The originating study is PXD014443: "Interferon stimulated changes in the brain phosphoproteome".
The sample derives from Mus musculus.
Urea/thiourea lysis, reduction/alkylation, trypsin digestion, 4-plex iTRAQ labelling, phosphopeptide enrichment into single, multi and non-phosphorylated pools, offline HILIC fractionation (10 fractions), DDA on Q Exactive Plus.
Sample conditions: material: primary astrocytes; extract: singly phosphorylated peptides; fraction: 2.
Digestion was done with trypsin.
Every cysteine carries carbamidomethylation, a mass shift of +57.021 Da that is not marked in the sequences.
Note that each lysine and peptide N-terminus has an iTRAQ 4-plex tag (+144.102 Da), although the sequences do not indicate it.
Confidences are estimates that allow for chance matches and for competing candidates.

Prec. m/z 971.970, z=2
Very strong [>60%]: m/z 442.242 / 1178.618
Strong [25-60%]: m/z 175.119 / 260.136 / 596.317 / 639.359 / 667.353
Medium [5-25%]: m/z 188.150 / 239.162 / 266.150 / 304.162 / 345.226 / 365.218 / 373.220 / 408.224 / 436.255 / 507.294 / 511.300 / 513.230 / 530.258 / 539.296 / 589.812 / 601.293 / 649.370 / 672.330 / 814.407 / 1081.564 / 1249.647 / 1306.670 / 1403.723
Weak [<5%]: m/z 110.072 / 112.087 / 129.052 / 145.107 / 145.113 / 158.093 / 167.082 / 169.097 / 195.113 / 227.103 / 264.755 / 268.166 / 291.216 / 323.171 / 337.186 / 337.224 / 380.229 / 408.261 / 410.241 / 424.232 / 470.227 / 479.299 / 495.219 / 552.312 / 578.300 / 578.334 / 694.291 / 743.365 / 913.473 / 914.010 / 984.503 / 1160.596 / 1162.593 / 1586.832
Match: DLS(ph)PGAPPAVAAAAPEER
Confidence in the match: high, 99%
Competing matches: n/a
Calculated mass: 1941.9319 Da | Intensity explained: 80% | Bond coverage: 16 of 17 | Neutral mass: 1941.925 Da
Annotation:
mz,ion
442.242,b3-98
1178.618,y12
596.317,b5-98
260.136,b1
667.353,b6-98
175.119,y1
304.162,y2
530.258,y4
1081.564,y11
365.218,PPAV internal
1403.723,y15
539.296,b4-98
814.407,y8
266.150,APP internal
672.330,y6
1306.670,y14
436.255,PPAVA internal
513.230,y4-17
373.220,b2
507.294,PPAVAA internal
589.812,y12(2+)
345.226,a2
1249.647,y13
601.293,y5
913.473,y9
169.097,AP internal
694.291,b5
743.365,y7
410.241,PAVAA internal
268.166,PAV internal
984.503,y10
227.103,PE internal
1160.596,y12-18
337.186,APPA internal
195.113,PP internal
323.171,PGAP internal
145.107,intact tag
112.087,imm(R-17)
158.093,y1-17